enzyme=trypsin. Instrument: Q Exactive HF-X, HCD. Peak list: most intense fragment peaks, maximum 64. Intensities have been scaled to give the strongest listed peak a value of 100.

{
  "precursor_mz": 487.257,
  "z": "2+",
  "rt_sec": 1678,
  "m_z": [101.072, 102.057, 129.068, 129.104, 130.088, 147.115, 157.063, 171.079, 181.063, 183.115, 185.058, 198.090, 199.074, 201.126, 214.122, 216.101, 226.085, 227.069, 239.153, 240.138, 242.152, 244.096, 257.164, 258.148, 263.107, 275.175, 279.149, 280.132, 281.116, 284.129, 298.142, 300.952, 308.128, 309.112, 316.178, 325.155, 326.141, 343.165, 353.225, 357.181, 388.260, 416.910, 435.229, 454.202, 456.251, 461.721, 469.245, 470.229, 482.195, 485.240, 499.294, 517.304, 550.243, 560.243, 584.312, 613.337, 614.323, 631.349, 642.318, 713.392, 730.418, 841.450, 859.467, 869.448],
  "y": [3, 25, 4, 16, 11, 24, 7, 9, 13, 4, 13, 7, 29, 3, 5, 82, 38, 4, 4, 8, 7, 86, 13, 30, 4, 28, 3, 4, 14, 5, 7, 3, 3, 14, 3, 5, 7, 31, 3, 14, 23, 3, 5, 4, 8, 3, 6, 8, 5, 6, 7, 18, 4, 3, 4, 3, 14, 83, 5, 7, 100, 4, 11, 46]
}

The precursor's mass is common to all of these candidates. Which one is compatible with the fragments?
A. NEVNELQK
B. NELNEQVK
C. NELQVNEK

Answer: A

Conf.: almost certain, 99%
Peak annotations: immonium Q = 101.072; immonium E = 102.057; y1-H2O = 129.104; y1-NH3 = 130.088; y1 = 147.115; internal-VN = 214.122; a2 = 216.101; b2-H2O = 226.085; b2-NH3 = 227.069; internal-LQ = 242.152; b2 = 244.096; y2-H2O = 257.164; y2-NH3 = 258.148; y2 = 275.175; y5^2 = 316.178; b3-H2O = 325.155; b3-NH3 = 326.141; b3 = 343.165; internal-NEL = 357.181; y3 = 388.260; internal-VNEL = 456.251; internal-NELQ = 485.240; y4-H2O = 499.294; y4 = 517.304; y5-H2O = 613.337; y5-NH3 = 614.323; y5 = 631.349; y6-NH3 = 713.392; y6 = 730.418; y7-H2O = 841.450; y7 = 859.467